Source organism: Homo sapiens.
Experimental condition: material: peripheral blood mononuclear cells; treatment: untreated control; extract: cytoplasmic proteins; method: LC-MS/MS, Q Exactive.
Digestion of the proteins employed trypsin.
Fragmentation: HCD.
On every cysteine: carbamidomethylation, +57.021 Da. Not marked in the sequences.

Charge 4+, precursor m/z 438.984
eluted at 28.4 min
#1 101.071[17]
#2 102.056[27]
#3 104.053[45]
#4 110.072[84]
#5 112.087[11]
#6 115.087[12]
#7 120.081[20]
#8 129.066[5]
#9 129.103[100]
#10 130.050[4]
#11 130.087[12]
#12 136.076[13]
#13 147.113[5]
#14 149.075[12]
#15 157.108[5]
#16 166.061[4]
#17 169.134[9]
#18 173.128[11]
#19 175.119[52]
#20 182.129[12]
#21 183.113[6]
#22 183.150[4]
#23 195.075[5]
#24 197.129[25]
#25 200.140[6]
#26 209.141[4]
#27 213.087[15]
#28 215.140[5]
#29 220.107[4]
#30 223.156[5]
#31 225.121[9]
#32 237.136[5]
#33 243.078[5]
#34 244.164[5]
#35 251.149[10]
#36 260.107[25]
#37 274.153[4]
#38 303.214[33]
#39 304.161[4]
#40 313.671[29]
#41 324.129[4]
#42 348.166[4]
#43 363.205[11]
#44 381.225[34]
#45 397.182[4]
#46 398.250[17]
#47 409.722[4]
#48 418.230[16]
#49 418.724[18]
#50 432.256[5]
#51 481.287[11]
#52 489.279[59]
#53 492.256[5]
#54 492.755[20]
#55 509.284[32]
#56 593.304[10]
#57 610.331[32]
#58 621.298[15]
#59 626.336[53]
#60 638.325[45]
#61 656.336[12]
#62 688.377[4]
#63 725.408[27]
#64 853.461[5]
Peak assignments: 175.12 [y1] | 303.21 [y2] | 432.26 [y3] | 489.28 [y4] | 626.34 [y5] | 313.67 [y5^2+] | 725.41 [y6] | 363.21 [y6^2+] | 853.46 [y7] | 492.76 [y8^2+] | 656.34 [b5] | 157.11 [y1-H2O] | 418.23 [y7-H2O^2+] | 418.72 [y7-NH3^2+] | 225.12 [b2-H2O] | 381.23 [b3-H2O] | 509.28 [b4-H2O] | 638.33 [b5-H2O] | 102.06 [a1] | 215.14 [a2] | 209.14 [internal-VH-CO] | 237.14 [internal-VH] | 260.11 [internal-MQ] | 324.13 [internal-HGE] | 398.25 [internal-LRQ] | 101.07 [Imm-Q] | 104.05 [Imm-M] | 110.07 [Imm-H] | 112.09 [Imm-R-NH3]
Match: ELRQELMQVHGEKR (confident, 99%)
Monoisotopic mass: 1751.9101 Da; Protein's organism: Homo sapiens; Order not shown by the fragments: E1-E5